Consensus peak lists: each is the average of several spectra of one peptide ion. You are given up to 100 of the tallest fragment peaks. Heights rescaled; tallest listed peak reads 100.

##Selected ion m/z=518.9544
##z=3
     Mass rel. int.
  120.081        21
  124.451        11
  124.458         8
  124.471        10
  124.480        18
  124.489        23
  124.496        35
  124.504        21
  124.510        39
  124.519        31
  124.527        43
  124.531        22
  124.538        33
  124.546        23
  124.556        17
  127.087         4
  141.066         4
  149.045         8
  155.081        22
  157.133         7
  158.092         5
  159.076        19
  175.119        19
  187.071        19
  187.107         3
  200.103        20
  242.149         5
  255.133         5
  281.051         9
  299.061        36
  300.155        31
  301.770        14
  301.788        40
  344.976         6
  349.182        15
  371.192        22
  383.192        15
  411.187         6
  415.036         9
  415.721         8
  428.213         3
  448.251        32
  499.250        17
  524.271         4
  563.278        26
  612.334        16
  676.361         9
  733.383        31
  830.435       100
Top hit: DALAQLIPGLDVSSR
Confidence: 0.99
PTMs: none
Monoisotopic mass: 1553.8413 Da
Cleavages seen: 12 of 14
Order taken from the database: D1-A2
Peak annotations: 175.12: y1 | 349.18: y3 | 448.25: y4 | 563.28: y5 | 676.36: y6 | 733.38: y7 | 830.44: y8 | 415.72: y8(2+) | 187.07: b2 | 300.16: b3 | 371.19: b4 | 499.25: b5 | 612.33: b6 | 158.09: y1-NH3 | 159.08: a2 | 383.19: internal PGLD

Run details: Species: Escherichia coli. Fragmentation used: HCD.